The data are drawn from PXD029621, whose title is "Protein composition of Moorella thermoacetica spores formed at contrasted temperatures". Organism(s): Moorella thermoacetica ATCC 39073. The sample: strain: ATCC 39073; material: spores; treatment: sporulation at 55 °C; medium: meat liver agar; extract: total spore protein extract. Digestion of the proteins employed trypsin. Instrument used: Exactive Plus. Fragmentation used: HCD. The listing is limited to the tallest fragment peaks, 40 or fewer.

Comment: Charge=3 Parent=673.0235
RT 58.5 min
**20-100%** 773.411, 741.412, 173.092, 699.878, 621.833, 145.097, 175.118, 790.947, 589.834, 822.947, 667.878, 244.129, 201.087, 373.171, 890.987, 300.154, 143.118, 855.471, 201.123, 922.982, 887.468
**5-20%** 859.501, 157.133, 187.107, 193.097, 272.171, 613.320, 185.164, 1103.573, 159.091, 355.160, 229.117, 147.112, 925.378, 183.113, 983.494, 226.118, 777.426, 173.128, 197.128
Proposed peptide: TAAEVFGVPLGEVTPAM(ox)RR
Confidence: highly likely, 90%
PTMs: oxidation on M17
Share of listed intensity explained: 85%
Backbone bonds with an ion: 7 of 18
Neutral mass: 2016.049 Da
Order taken from the database: T1-A2, G7-V8, P9-R18
Ion assignments:
y1: 175.118
y11 2+: 621.833
y13 2+: 699.878
y14 2+: 773.411
y15 2+: 822.947
y16 2+: 887.468
y17 2+: 922.982
b2: 173.092
b3: 244.129
b4: 373.171
y11-CH4SO 2+: 589.834
y11-NH3 2+: 613.320
y13-CH4SO 2+: 667.878
y14-CH4SO 2+: 741.412
y15-CH4SO 2+: 790.947
y16-CH4SO 2+: 855.471
y17-CH4SO 2+: 890.987
b3-H2O: 226.118
b4-H2O: 355.160
a2: 145.097
VT-CO internal: 173.128
VT-H2O internal: 183.113
VP internal: 197.128
AE internal: 201.087
VT internal: 201.123
EV internal: 229.117
AEV internal: 300.154